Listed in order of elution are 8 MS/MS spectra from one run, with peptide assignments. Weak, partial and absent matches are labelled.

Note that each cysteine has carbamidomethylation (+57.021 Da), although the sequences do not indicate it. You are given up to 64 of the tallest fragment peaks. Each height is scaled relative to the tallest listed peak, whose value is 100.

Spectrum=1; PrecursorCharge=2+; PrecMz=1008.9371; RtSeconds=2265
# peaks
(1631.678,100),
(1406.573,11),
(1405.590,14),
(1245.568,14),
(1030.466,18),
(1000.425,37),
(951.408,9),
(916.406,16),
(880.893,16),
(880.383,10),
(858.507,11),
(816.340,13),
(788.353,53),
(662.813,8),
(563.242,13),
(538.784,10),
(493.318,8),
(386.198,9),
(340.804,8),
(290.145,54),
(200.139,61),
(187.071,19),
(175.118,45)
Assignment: DAAKPECSQNQPQGTDDR 99%
Formula: C78H125N27O34S; Intensity explained: 90%; Backbone bonds with an ion: 12 of 17; Termini: one end was not made by the enzyme
Explained peaks: 175.118 = y1, 187.071 = b2, 200.139 = internal AK, 290.145 = y2, 386.198 = b4, 563.242 = y5, 788.353 = y7, 816.340 = y14^2, 880.383 = y15^2, 880.893 = y15^2 13C, 916.406 = y8, 951.408 = y17^2, 1000.425 = parent-NH3^2, 1030.466 = y9, 1245.568 = y11, 1405.590 = y12, 1631.678 = y14

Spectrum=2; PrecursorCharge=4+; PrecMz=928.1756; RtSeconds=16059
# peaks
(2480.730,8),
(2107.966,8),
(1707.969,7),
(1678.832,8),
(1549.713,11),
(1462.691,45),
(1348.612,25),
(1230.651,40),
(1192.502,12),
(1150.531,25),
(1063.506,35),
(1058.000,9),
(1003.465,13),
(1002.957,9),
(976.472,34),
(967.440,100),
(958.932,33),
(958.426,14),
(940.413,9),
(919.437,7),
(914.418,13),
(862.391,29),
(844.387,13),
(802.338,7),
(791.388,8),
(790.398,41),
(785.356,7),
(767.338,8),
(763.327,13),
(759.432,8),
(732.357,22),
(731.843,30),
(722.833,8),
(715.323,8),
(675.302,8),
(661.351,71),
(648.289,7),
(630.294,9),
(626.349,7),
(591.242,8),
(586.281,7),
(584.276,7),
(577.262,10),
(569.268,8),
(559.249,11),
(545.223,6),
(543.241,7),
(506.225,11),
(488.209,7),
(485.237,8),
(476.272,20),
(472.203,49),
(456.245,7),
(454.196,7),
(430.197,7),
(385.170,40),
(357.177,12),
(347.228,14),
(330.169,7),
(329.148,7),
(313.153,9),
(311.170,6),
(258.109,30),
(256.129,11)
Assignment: ATAFDAADVGSDAVGVEQAPSAESPNTSSWEGQELSK isolated at M+1 98%
Formula: C156H238N42O63; Intensity explained: 73%; Backbone bonds with an ion: 17 of 36
Explained peaks: 256.129 = internal APS, 258.109 = internal EQ, 313.153 = internal PNT, 329.148 = internal EQA, 330.169 = internal ELS, 347.228 = y3, 357.177 = internal VEQ, 385.170 = internal PSAE, 472.203 = internal PSAES, 476.272 = y4, 488.209 = b5-H2O, 506.225 = b5, 559.249 = b6-H2O, 577.262 = b6, 630.294 = b7-H2O, 661.351 = y6, 722.833 = y13-H2O^2, 731.843 = y13^2, 763.327 = b8, 790.398 = y7, 844.387 = b9-H2O, 862.391 = b9, 958.932 = y18-NH3^2, 967.440 = y18^2, 976.472 = y8, 1002.957 = y19^2, 1003.465 = y19^2 13C, 1063.506 = y9, 1150.531 = y10, 1192.502 = b13, 1348.612 = b15, 1462.691 = y13, 1549.713 = y14

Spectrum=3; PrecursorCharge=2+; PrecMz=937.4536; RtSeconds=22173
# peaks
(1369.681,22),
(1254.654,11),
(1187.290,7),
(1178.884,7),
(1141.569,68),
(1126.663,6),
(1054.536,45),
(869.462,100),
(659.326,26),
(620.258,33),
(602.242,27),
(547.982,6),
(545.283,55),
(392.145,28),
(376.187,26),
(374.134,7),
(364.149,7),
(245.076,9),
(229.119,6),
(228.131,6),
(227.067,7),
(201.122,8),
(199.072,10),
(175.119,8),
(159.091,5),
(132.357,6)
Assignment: EDFLDISGQPINPWSR 99%
Formula: C84H124N22O27; Intensity explained: 91%; Backbone bonds with an ion: 10 of 15; Termini: one end was not made by the enzyme
Explained peaks: 159.091 = immonium W, 175.119 = y1, 201.122 = internal IS, 227.067 = b2-H2O, 229.119 = internal LD, 245.076 = b2, 364.149 = a3, 374.134 = b3-H2O, 376.187 = internal DFL, 392.145 = b3, 545.283 = y4, 602.242 = b5-H2O, 620.258 = b5, 659.326 = y5, 869.462 = y7, 1054.536 = y9, 1141.569 = y10, 1254.654 = y11, 1369.681 = y12

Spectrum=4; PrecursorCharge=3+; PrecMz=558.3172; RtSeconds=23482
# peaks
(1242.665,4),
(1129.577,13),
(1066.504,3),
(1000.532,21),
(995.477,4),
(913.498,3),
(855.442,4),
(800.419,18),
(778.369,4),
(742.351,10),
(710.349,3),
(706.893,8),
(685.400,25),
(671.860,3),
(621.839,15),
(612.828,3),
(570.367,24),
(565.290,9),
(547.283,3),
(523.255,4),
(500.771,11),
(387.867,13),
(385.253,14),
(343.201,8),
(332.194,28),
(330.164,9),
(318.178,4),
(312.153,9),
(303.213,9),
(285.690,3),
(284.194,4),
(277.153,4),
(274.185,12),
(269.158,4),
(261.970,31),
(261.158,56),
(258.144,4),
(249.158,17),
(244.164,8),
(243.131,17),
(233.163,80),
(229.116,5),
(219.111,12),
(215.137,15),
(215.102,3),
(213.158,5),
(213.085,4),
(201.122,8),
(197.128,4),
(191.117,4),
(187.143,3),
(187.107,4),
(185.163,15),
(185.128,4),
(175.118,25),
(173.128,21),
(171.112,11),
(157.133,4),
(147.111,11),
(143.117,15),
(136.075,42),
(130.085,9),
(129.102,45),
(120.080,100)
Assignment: LFAVIESLDN[+0.9840]GKPIR 90%
Formula: C76H125N19O23; Intensity explained: 70%; Backbone bonds with an ion: 11 of 14
Explained peaks: 120.080 = immonium F, 143.117 = internal AV-CO, 171.112 = internal AV, 173.128 = internal SL-CO, 175.118 = y1, 185.163 = internal VI-CO, 191.117 = internal FA-CO, 201.122 = internal SL, 213.158 = internal VI, 215.137 = internal IE-CO, 219.111 = internal FA, 229.116 = internal LD, 233.163 = a2, 243.131 = internal IE, 261.158 = b2, 284.194 = internal AVI, 285.690 = y5^2, 312.153 = internal IES-H2O, 318.178 = internal FAV, 330.164 = internal IES, 332.194 = b3, 343.201 = y6^2, 385.253 = y3, 500.771 = y9^2, 565.290 = y10^2, 570.367 = y5, 612.828 = y11-H2O^2, 621.839 = y11^2, 685.400 = y6, 706.893 = y13^2, 800.419 = y7, 913.498 = y8, 1000.532 = y9, 1129.577 = y10, 1242.665 = y11

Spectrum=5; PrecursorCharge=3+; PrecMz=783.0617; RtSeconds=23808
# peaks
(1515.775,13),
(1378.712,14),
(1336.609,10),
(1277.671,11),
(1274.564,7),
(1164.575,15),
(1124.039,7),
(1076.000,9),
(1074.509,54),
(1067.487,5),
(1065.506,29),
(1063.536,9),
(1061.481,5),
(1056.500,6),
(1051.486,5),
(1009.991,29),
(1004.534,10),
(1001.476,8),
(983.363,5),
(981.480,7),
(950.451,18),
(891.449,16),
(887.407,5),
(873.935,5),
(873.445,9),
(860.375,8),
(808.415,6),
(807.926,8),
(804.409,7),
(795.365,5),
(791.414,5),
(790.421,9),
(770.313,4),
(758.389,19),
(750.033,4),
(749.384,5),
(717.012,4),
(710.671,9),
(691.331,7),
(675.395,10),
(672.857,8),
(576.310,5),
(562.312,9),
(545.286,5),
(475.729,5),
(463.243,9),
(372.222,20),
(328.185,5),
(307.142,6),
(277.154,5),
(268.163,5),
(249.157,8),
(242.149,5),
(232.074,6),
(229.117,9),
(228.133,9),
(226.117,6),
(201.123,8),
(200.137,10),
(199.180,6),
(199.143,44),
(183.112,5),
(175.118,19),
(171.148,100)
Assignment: VVEGSEMVHTLTICDIVCKR isolated at M+1 99%
Formula: C98H168N28O32S3; Intensity explained: 67%; Backbone bonds with an ion: 17 of 19
Explained peaks: 171.148 = a2, 175.118 = y1, 199.143 = b2, 201.123 = internal VE-CO, 229.117 = internal VE, 328.185 = b3, 463.243 = y3, 475.729 = y7^2, 545.286 = y4-NH3, 562.312 = y4, 675.395 = y5, 749.384 = y12-H2O^2, 758.389 = y12^2, 790.421 = y6, 807.926 = y13^2, 873.445 = y14^2, 950.451 = y7, 981.480 = y16^2, 1001.476 = y17-NH3^2, 1009.991 = y17^2, 1051.486 = b10-H2O, 1063.536 = y8, 1065.506 = y18-H2O^2, 1074.509 = y18^2, 1124.039 = y19^2, 1164.575 = y9, 1277.671 = y10, 1378.712 = y11, 1515.775 = y12

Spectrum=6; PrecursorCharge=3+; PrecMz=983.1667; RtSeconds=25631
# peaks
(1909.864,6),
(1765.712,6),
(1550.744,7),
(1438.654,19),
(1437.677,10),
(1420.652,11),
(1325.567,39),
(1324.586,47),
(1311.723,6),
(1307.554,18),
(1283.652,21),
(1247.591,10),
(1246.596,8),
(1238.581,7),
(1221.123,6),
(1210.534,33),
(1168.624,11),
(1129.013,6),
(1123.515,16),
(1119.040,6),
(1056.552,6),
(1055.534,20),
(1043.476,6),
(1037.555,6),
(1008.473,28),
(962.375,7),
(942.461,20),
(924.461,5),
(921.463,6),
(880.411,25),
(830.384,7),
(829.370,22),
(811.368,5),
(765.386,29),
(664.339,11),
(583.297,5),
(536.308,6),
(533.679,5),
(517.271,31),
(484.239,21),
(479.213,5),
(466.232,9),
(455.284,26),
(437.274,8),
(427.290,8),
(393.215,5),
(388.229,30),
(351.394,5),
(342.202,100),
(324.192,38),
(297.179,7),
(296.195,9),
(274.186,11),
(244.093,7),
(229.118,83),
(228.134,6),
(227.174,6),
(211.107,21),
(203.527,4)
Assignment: EVLLPTGLDVMDLLLNSDQDTFENVR isolated at M+1 99%
Formula: C128H208N32O45S; Intensity explained: 67%; Backbone bonds with an ion: 16 of 25
Explained peaks: 211.107 = b2-H2O, 227.174 = internal LL, 228.134 = internal LN, 229.118 = b2, 244.093 = internal DQ, 274.186 = y2, 324.192 = b3-H2O, 342.202 = b3, 388.229 = y3, 427.290 = a4, 437.274 = b4-H2O, 455.284 = b4, 484.239 = internal PTGLD, 517.271 = y4, 664.339 = y5, 765.386 = y6, 880.411 = y7, 1008.473 = y8, 1119.040 = y19^2, 1168.624 = b11, 1210.534 = y10, 1246.596 = y22^2, 1283.652 = b12, 1307.554 = y11-NH3, 1324.586 = y11, 1550.744 = y13

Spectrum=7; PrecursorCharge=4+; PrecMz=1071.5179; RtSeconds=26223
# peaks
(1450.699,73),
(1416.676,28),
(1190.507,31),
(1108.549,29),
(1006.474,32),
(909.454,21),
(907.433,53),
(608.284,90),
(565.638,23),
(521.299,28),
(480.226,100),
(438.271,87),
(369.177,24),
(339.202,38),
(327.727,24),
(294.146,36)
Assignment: LGDNDATLFDQLFPQLVTELTEDGLANDQTVDAIQWM[+15.9949]K isolated at M+2 20%; LGDNDATLFDQLFPQLVTELTEDGLAN[+0.9840]DQTVDAIQWM[+15.9949]K isolated at M+1 20%; LGDNDATLFDQLFPQLVTELTEDGLANDQ[+0.9840]TVDAIQWM[+15.9949]K isolated at M+1 10%; LGDNDATLFDQLFPQ[+0.9840]LVTELTEDGLANDQTVDAIQWM[+15.9949]K isolated at M+1 5%
Explained peaks (top candidate): 294.146 = y2, 339.202 = internal PQL, 438.271 = internal PQLV, 480.226 = y3, 608.284 = y4, 907.433 = y7

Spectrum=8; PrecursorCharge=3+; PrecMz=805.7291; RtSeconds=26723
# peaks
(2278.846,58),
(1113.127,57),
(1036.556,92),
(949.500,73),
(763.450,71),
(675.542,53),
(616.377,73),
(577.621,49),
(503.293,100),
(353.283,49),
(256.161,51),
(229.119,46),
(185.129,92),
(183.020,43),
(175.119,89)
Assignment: ALAGGGGVDVEFTGM[+15.9949]SDAFIQTVR isolated at M+1 90%
Formula: C104H164N28O36S; Intensity explained: 69%; Backbone bonds with an ion: 8 of 23
Explained peaks: 175.119 = y1, 185.129 = b2, 229.119 = internal VE, 256.161 = b3, 503.293 = y4, 616.377 = y5, 763.450 = y6, 949.500 = y8, 1036.556 = y9

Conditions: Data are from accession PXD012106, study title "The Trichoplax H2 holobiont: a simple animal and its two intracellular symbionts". Derived from Trichoplax sp. H2. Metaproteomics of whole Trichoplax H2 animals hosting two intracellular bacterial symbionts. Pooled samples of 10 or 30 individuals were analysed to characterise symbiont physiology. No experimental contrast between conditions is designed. Recorded for this sample: material: whole animals. Cleavage enzyme: trypsin. Instrument: Q Exactive (fragmentation by HCD).